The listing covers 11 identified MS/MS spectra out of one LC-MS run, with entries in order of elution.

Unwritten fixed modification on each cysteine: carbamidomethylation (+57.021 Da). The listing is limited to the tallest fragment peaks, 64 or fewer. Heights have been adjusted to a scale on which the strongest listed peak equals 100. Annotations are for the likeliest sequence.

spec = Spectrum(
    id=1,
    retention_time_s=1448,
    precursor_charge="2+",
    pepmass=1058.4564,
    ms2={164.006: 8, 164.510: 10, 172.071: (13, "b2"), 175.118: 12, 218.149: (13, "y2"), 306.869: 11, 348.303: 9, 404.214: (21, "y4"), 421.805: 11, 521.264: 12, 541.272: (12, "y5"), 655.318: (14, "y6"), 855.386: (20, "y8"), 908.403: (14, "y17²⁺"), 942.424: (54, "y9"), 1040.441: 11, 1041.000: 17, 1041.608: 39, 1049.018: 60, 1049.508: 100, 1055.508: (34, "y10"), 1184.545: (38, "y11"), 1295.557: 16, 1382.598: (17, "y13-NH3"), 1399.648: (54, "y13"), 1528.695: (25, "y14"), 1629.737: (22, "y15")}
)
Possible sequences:
* GNEGETESQELSAENHGEAK | firm, 99%

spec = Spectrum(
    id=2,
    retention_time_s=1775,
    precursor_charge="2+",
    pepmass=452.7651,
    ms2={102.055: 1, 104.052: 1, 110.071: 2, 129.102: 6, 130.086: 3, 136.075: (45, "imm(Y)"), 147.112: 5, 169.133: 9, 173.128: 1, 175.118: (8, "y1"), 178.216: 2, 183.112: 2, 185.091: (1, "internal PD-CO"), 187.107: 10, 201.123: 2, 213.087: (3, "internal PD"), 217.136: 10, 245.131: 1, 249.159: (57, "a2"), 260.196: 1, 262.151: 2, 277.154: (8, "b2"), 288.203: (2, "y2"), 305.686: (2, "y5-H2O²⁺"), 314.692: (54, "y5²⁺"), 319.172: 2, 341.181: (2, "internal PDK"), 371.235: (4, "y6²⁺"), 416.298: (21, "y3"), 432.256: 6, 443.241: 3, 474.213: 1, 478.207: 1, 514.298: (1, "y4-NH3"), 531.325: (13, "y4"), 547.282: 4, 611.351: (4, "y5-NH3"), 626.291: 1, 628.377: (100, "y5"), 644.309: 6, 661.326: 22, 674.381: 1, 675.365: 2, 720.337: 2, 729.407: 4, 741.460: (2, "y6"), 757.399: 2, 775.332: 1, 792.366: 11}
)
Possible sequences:
* YLPDKLR | firm, 99%

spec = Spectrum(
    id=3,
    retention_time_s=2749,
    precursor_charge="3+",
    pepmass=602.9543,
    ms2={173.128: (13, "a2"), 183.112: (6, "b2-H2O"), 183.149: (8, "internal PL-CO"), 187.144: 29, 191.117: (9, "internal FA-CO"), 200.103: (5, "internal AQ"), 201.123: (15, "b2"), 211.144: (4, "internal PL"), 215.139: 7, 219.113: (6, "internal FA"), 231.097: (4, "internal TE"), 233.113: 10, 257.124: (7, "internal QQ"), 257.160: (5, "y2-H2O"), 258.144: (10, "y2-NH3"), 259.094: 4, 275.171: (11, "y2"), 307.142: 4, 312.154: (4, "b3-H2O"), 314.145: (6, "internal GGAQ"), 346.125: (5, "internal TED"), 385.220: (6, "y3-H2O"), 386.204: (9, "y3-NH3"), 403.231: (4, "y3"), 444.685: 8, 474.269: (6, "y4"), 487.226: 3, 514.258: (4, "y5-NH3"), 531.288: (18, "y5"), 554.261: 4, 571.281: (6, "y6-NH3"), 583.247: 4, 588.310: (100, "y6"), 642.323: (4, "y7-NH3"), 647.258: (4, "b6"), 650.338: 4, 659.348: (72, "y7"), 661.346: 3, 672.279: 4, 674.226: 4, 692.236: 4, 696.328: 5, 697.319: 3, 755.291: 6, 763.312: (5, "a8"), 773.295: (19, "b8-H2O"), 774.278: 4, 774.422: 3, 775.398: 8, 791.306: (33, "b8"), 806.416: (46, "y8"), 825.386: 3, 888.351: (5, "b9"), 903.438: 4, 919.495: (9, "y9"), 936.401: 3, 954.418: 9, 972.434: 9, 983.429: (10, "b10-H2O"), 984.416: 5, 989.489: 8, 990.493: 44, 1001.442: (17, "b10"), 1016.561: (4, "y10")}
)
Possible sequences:
* VTEDSDSGPLFAGGAQQK | firm, 99%

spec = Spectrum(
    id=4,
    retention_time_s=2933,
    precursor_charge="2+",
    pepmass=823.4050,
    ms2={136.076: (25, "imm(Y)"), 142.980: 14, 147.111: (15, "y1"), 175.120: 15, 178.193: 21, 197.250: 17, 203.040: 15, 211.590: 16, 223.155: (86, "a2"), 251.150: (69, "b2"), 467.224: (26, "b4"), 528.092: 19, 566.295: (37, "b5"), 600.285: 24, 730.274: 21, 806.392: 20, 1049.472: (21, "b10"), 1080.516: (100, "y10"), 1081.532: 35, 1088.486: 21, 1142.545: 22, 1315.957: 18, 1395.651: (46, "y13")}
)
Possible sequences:
* HISEVPGVDDYSVTK | good, 90%

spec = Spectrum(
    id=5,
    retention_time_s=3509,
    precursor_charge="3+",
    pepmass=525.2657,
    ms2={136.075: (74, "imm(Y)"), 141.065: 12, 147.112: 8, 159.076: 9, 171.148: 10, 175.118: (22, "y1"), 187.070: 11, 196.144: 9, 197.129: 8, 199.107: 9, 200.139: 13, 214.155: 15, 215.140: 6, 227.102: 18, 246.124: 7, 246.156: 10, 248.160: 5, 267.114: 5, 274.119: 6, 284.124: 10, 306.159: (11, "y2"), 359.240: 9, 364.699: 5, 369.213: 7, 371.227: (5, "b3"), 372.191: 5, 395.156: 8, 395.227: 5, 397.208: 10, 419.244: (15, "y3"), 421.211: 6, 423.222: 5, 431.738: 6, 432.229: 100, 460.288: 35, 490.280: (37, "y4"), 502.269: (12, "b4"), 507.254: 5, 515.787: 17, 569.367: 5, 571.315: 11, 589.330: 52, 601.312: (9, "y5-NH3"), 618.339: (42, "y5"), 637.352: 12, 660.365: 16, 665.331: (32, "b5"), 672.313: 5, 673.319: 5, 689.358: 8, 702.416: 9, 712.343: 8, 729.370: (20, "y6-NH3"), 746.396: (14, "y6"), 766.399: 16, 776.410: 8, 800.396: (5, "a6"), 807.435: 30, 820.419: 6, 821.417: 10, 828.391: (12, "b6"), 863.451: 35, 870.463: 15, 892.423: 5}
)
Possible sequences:
* KEIMYYQQALMR | firm, 99%

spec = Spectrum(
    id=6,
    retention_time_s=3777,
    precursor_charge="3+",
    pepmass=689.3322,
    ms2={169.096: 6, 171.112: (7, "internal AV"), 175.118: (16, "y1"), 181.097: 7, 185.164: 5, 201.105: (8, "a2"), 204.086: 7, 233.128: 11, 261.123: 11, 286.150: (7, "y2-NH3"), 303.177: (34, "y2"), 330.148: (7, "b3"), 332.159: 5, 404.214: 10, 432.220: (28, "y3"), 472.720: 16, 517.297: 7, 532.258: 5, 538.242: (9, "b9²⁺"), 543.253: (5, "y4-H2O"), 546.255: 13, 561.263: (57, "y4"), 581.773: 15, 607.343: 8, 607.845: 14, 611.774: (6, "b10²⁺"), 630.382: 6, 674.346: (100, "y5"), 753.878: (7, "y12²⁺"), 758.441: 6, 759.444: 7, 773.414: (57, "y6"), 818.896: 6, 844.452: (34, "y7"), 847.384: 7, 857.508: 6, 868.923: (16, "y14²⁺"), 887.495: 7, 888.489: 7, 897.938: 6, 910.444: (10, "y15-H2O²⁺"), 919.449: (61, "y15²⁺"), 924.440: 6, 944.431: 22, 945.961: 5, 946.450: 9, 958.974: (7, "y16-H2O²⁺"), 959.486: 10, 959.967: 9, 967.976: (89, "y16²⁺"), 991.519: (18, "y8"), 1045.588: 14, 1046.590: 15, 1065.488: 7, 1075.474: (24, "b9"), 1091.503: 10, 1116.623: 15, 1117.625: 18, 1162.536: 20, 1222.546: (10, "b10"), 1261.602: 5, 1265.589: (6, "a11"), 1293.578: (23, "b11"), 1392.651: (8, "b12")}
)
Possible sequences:
* MPTTERETEFAVLEEQR | firm, 99%

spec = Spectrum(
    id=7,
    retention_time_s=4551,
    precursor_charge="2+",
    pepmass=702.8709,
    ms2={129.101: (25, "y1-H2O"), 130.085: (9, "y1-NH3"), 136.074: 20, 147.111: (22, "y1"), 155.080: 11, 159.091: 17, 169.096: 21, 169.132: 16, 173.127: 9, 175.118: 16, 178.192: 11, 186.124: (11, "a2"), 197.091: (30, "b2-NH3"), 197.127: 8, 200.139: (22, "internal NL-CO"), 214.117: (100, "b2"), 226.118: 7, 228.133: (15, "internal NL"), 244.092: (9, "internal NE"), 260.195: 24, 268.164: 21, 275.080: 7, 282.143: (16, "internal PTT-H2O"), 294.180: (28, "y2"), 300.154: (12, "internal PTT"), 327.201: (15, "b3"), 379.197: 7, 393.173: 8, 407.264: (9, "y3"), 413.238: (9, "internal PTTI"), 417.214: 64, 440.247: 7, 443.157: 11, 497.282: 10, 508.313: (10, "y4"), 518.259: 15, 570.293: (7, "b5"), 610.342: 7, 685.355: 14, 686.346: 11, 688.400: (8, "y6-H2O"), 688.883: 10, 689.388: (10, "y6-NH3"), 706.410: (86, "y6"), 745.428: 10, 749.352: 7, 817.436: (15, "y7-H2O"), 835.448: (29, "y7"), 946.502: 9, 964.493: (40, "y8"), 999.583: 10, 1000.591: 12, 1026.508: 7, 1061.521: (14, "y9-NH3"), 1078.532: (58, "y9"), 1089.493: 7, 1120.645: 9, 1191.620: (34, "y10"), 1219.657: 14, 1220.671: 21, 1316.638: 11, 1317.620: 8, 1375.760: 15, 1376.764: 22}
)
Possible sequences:
* VNLNEEPTTIFK | firm, 99%

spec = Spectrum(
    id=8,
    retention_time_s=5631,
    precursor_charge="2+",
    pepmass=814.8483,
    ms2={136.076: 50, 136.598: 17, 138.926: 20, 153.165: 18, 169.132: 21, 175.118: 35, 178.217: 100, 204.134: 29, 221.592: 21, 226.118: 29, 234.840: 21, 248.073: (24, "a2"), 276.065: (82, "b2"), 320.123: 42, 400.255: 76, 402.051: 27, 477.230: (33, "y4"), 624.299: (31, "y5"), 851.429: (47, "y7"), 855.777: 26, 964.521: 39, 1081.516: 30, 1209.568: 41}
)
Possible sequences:
* DCMEEINLFSENK | good, 90%

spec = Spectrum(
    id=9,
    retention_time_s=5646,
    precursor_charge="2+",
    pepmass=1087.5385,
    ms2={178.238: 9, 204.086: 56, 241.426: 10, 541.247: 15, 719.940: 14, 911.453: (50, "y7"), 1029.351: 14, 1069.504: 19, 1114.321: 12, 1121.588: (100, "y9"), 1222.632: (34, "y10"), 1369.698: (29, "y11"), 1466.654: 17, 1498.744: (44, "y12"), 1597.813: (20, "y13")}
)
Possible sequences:
* VTSMSAVEFTPLPTCLQHR | good, 90%

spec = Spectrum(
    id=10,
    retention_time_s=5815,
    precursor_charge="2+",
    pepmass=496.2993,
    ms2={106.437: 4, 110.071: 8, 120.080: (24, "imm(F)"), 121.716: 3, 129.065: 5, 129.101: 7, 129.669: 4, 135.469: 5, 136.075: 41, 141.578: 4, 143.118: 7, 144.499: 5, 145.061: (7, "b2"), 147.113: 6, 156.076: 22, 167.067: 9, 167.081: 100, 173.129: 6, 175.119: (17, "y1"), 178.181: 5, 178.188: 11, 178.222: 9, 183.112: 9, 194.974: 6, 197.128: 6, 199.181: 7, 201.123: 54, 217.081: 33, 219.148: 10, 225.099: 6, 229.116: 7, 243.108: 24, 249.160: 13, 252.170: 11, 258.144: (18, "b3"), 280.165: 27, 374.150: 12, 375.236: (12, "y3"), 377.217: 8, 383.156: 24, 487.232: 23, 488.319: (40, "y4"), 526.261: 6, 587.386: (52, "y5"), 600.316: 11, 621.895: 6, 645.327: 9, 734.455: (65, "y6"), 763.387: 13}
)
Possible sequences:
* SGLFVLTVR | firm, 99%

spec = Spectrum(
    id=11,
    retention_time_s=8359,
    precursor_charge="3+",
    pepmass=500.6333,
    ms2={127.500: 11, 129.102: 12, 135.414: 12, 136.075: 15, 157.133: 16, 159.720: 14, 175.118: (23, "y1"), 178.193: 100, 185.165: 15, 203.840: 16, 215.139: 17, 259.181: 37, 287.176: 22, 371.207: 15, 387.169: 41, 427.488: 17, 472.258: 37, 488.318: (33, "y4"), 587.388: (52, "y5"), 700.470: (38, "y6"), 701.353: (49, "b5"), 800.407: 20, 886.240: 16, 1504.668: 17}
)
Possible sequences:
* RMLWNVIVSIIR | good, 90%

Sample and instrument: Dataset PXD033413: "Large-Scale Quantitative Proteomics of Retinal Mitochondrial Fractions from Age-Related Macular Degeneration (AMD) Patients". This one is from Homo sapiens. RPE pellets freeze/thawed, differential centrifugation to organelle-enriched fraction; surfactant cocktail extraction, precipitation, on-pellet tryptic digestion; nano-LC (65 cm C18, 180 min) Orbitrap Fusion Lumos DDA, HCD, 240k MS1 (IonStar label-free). Experimental condition: material: retinal pigment epithelium, organelle-enriched fraction; clinical group: early AMD (Minnesota Grading System stage 2). Digestion: trypsin. Source instrument: Orbitrap Fusion Lumos.